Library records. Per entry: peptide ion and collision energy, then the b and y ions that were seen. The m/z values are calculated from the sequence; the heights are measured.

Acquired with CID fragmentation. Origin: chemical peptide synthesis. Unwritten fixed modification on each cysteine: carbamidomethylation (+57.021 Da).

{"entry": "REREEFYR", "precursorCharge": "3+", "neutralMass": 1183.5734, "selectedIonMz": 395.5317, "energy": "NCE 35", "data": {"175.119": [400, "y1+"], "221.630": [320, "b3++"], "243.129": [80, "y3++"], "286.151": [559, "b2+"], "307.650": [80, "y4++"], "338.182": [679, "y2+"], "350.672": [759, "b5++"], "372.172": [80, "y5++"], "424.206": [559, "b6++"], "442.252": [80, "b3+"], "450.222": [639, "y6++"], "485.251": [999, "y3+"], "505.738": [799, "b7++"], "514.743": [999, "y7++"], "614.293": [320, "y4+"], "743.336": [120, "y5+"]}}

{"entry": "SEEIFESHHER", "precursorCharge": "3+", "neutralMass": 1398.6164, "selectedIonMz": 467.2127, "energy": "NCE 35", "data": {"217.082": [130, "b2+"], "333.159": [40, "y5++"], "346.124": [50, "b3+"], "397.681": [20, "y6++"], "441.220": [30, "y3+"], "459.209": [10, "b4+"], "471.215": [30, "y7++"], "527.757": [270, "y8++"], "592.278": [999, "y9++"], "656.799": [30, "y10++"], "665.311": [20, "y5+"]}}

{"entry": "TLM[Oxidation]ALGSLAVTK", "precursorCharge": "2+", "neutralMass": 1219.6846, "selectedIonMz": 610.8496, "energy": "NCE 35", "data": {"215.139": [50, "b2+"], "248.160": [100, "y2+"], "347.229": [90, "y3+"], "362.174": [60, "b3+"], "418.266": [130, "y4+"], "433.212": [120, "b4+"], "503.784": [759, "y10++"], "531.350": [60, "y5+"], "546.296": [320, "b5+"], "560.326": [40, "y11++"], "603.317": [10, "b6+"], "618.382": [120, "y6+"], "675.404": [999, "y7+"], "690.349": [20, "b7+"], "788.488": [230, "y8+"], "803.433": [40, "b8+"], "859.525": [340, "y9+"], "874.470": [60, "b9+"], "973.539": [80, "b10+"], "1006.560": [280, "y10+"], "1074.586": [30, "b11+"]}}